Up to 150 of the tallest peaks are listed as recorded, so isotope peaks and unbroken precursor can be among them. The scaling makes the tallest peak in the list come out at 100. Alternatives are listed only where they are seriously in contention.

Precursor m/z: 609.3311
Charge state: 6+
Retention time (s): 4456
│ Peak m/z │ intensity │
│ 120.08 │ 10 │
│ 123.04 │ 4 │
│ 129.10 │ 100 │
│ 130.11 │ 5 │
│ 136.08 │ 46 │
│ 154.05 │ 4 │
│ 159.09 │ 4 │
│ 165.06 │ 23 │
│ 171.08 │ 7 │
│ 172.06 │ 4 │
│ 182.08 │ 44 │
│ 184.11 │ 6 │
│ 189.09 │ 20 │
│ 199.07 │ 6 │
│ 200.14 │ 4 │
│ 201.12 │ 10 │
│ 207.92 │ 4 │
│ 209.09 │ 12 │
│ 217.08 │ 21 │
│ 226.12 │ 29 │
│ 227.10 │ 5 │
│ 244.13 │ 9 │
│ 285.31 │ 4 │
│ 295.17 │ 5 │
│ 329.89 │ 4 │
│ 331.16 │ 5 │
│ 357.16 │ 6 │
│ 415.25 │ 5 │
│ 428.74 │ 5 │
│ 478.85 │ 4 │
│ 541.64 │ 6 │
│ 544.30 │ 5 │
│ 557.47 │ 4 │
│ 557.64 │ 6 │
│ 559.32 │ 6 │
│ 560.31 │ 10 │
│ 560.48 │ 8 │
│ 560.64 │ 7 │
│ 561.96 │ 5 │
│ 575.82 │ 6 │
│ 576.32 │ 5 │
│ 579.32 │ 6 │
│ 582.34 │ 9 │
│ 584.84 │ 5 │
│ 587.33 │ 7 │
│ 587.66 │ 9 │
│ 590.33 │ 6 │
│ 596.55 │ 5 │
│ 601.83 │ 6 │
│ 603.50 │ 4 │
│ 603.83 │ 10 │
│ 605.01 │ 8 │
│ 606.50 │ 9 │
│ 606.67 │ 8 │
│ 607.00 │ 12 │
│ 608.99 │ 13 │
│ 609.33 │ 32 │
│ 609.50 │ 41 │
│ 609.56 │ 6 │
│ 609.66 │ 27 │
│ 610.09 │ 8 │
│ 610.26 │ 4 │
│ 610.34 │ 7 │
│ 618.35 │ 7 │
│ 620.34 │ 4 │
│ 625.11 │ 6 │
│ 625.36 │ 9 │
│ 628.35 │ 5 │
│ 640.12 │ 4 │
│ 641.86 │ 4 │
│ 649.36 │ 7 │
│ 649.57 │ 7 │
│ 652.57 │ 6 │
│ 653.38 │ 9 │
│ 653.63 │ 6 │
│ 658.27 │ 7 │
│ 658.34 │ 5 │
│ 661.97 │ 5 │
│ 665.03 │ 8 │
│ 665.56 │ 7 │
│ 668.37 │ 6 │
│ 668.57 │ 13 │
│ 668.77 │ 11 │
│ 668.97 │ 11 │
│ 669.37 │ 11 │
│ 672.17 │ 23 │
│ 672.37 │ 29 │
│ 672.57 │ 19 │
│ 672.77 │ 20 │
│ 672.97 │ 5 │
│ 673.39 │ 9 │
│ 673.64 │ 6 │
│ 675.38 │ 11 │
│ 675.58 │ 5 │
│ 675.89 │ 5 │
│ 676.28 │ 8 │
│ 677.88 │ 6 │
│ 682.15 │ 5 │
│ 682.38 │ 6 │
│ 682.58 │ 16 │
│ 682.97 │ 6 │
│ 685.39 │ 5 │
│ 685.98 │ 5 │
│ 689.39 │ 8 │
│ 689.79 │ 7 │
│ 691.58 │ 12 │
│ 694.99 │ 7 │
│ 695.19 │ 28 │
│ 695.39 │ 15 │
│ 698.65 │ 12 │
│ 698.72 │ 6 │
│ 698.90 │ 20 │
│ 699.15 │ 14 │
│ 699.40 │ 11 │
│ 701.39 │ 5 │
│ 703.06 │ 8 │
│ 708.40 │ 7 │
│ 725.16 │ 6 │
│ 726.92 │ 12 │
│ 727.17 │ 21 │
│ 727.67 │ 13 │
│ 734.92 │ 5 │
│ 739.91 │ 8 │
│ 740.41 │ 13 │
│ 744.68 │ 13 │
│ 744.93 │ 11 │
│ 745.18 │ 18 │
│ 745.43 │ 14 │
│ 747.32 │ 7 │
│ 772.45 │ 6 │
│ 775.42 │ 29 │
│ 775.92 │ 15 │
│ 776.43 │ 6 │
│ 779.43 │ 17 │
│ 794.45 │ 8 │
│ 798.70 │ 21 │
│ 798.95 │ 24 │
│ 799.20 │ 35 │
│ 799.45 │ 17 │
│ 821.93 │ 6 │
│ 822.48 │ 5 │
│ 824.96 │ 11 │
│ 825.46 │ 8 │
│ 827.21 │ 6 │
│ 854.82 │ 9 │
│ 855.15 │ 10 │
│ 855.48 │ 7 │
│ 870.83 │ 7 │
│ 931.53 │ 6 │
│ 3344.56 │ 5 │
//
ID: DKSESEALTKAKEKLSEKVAEAKSQQKRIDIY
Reliability: very likely
PTMs: none | Formula: C157H268N44O55 | Mass error: -2.7 ppm | Backbone bonds with an ion: 14 of 31 | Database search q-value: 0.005 | Protein: BRCA2-interacting transcriptional repressor EMSY (LOC113493186, A0A7E5VEX5) | Residues: 928-959 | Observed mass: 3649.943 Da | Termini: one end was not made by the enzyme | Order not fixed by the main ion series: D1-K2, E4-E6, L8-K10, A11-E13, K14-L15, S16-K18, A22-K23, S24-D30
Labelled peaks:
182.08	y1+
295.17	y2+
575.82	y9++
675.38	y11++
739.91	y12++
775.42	y13++
824.96	y14++
665.03	y17+++
745.43	y19+++
854.82	y22+++
244.13	b2+
331.16	b3+
676.28	b6+
747.32	b7+
668.37	b18+++
701.39	b19+++
226.12	b2-H2O+
227.10	b2-NH3+
658.27	b6-H2O+
606.50	parent-NH3^6
136.08	immonium Y
576.32	y9++ isotope
606.67	parent-NH3^6 isotope
675.89	y11++ isotope
740.41	y12++ isotope
775.92	y13++ isotope
776.43	y13++ 2nd isotope
825.46	y14++ isotope
855.15	y22+++ isotope
855.48	y22+++ 2nd isotope

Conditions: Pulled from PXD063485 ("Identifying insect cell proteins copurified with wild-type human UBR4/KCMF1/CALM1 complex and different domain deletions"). Sample organism: Trichoplusia ni. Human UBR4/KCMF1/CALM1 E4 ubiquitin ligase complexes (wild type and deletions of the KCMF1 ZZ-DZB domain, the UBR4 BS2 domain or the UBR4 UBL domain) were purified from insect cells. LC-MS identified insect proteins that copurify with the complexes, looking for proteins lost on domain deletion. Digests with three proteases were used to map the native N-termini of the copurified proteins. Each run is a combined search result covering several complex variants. The sample: strain: High Five cells; material: purified recombinant human UBR4/KCMF1/CALM1 complex with copurified insect proteins; extract: HisTrap affinity and size-exclusion purification. Proteins were proteolysed with Asp-N. Run on Orbitrap Exploris 480, fragmented with HCD.